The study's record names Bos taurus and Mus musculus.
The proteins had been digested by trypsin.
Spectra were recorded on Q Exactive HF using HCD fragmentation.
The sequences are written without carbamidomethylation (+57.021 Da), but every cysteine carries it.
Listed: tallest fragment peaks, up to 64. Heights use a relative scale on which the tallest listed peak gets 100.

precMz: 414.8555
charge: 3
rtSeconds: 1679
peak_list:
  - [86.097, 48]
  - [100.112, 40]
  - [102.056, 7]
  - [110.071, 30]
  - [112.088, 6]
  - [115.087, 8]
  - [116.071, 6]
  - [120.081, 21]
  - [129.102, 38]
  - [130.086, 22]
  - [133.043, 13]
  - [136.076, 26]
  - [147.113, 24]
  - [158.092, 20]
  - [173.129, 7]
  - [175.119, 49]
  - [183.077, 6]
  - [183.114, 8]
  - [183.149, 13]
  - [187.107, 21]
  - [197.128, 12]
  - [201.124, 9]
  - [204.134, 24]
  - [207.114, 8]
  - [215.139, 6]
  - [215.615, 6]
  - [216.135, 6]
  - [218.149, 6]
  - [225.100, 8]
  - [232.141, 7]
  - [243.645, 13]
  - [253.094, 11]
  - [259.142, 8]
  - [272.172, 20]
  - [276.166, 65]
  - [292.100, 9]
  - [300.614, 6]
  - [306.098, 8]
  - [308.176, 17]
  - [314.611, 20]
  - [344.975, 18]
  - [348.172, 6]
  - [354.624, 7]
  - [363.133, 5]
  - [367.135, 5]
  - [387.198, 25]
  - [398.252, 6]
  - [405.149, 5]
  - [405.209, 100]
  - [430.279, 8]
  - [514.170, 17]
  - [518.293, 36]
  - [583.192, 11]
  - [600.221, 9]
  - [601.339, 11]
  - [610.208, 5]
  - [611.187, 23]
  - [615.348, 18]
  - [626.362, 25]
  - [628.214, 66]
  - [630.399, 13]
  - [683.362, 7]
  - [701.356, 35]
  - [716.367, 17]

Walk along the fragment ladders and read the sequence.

The precursor m/z of 414.8555 at charge 3+ translates to a neutral mass of 1241.545 Da.

y ladder, starting at 19.018 for water plus a proton, read from the C-terminus:
y1 175.119: +156.101 = R
y2 276.166: +101.047 = T
y3 405.209: +129.043 = E
y4 518.293: +113.084 = L/I
y5 615.348: +97.055 = P
Spacing between the final y ion and MH+: 627.20 = unidentified residues

b series, read from the N-terminus, beginning at a proton (1.007):
b 514.170: +513.163 = unidentified residues
b 628.214: +114.044 = N

So far the sequence reads [513.163]NPLETR, with masses in place of the unread parts. Any L could be I.

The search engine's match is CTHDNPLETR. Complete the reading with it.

C(cam)THD weighs 513.164, for the gap of 513.163.
Its calculated mass is 1241.546 Da, and the precursor gives 1241.545.

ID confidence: confident, 99%
Fragment annotation: [(175.119, "y1 +R"), (276.166, "y2 +T"), (405.209, "y3 +E"), (518.293, "y4 +L"), (615.348, "y5 +P"), (308.176, "y5^2"), (514.170, "b4"), (628.214, "b5 +N"), (314.611, "b5^2"), (363.133, "b6^2 +P"), (158.092, "y1-NH3"), (259.142, "y2-NH3"), (387.198, "y3-H2O"), (610.208, "b5-H2O"), (611.187, "b5-NH3"), (306.098, "b5-NH3^2"), (354.624, "b6-NH3^2"), (133.043, "a1"), (600.221, "a5"), (225.100, "internal HD-CO"), (253.094, "internal HD"), (367.135, "internal HDN"), (86.097, "L/I immonium"), (102.056, "E immonium"), (110.071, "H immonium"), (112.088, "R-NH3 immonium")]